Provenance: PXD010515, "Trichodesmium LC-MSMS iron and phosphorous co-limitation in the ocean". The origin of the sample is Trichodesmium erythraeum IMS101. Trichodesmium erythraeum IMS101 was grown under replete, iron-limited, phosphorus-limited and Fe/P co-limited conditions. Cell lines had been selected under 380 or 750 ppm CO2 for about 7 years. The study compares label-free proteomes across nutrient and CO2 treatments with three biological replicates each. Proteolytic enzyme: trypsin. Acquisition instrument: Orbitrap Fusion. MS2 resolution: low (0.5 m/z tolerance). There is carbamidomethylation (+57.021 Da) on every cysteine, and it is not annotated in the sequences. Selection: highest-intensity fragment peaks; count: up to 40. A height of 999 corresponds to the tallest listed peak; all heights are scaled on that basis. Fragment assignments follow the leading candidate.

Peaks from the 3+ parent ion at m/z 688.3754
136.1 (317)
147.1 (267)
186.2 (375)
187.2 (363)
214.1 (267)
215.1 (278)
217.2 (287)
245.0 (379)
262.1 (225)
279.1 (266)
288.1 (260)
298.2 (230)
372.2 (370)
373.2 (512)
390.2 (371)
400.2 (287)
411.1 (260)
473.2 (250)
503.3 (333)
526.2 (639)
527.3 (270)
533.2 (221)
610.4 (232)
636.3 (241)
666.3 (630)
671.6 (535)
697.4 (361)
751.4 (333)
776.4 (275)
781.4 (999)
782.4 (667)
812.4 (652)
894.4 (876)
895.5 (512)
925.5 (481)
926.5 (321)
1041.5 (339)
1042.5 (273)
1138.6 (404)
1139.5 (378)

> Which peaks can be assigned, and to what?
| m/z | ion |
|---|---|
| 147.1 | y1 |
| 262.1 | y2 |
| 390.2 | y3 |
| 503.3 | y4 |
| 666.3 | y5 |
| 781.4 | y6 |
| 894.4 | y7 |
| 1041.5 | y8 |
| 1138.6 | y9 |
| 215.1 | b2 |
| 400.2 | b4 |
| 610.4 | b6 |
| 697.4 | b7 |
| 373.2 | y3-NH3 |
| 925.5 | b9 or y16++ |
| 136.1 | imm(Y) |
| 895.5 | y7 isotope |
| 1042.5 | y8 isotope |

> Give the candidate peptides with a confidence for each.
ITGKPLSIDPFIDYIQDK (99%)

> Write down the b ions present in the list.
b2, b4, b6 and b7.

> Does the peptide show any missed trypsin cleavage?
No missed sites.